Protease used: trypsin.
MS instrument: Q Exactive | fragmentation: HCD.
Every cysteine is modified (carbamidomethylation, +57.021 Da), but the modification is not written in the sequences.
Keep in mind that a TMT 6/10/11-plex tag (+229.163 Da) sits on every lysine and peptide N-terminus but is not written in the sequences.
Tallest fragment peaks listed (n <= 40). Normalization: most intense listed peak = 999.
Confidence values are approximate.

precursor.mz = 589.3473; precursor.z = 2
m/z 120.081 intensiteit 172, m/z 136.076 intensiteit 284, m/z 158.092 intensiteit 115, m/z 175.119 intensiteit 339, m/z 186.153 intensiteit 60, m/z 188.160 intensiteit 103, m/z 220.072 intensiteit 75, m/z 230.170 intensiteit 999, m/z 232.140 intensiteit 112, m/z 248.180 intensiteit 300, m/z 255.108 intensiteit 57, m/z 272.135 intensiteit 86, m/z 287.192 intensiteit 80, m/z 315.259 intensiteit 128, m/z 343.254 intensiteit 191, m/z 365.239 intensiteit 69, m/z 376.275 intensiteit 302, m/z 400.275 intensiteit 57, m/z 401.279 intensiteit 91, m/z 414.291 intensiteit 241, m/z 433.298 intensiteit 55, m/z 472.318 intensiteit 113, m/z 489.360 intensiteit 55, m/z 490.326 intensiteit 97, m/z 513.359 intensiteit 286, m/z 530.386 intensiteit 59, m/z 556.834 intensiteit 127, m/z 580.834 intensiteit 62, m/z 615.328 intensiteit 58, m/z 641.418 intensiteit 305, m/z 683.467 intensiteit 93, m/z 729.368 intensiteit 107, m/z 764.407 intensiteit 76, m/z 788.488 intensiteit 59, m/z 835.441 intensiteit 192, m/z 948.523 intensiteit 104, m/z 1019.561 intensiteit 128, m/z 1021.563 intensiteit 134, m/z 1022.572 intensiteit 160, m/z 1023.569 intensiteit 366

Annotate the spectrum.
{"175.119": "y1 +R", "764.407": "y6", "835.441": "y7 +A", "343.254": "b1 +L", "414.291": "b2 +A", "513.359": "b3 +V", "641.418": "b4 +Q", "788.488": "b5 +F", "158.092": "y1-17", "272.135": "y2-17", "315.259": "a1", "580.834": "parent-17^2", "120.081": "immonium F", "230.170": "tag ion"}

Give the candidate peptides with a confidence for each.
LAVQFTNR (prob. 99%)

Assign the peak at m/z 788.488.
The peak at m/z 788.488 is assigned to b5, which represents the first 5 residues (LAVQF), charge 1+.